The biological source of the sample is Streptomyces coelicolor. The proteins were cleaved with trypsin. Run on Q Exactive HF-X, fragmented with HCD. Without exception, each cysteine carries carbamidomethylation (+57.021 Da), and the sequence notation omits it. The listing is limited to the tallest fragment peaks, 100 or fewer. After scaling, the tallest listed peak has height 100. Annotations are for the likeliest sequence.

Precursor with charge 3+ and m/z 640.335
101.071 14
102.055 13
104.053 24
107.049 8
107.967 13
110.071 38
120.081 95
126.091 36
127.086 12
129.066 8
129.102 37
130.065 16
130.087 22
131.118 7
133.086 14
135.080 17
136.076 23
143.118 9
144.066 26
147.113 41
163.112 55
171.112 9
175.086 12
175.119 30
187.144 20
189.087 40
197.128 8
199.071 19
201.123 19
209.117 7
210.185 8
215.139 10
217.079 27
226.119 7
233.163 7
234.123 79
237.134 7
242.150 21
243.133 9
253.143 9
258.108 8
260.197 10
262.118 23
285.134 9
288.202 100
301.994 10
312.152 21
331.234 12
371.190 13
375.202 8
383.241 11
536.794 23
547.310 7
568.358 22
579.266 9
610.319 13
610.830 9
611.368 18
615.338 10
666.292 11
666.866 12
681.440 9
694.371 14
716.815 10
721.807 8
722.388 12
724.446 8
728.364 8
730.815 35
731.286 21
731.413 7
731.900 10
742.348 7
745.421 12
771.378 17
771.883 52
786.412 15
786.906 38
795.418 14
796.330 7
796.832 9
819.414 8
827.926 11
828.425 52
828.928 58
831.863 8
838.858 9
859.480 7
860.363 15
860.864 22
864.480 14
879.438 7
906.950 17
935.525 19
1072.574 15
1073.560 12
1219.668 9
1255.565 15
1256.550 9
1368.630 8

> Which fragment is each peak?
{"y1 +K": 147.113, "y2 +L": 260.197, "y3 +A": 331.234, "y5 +SE": 547.310, "y6 +F": 694.371, "y7 +K(+42.01)": 864.480, "y8 +A": 935.525, "y9 +H": 1072.574, "y9++": 536.794, "y10++ +F": 610.319, "y11++ +L": 666.866, "y13++ +QE": 795.418, "b2 +DT": 217.079, "y1-H2O": 129.102, "y1-NH3": 130.087, "y12-H2O++": 722.388, "y13-H2O++": 786.412, "y13-NH3++": 786.906, "b2-H2O": 199.071, "b3-H2O": 312.152, "a2": 189.087, "internal LQE": 371.190, "imm. Q": 101.071, "imm. E": 102.055, "imm. H": 110.071, "imm. F": 120.081, "imm. K(ac)-NH3": 126.091, "imm. K(ac)": 143.118}

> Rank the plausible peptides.
DTLQELFHAK(+42.01)FSEALK [very high, 99%]

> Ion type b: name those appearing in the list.
b2.

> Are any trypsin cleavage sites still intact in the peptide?
It has none.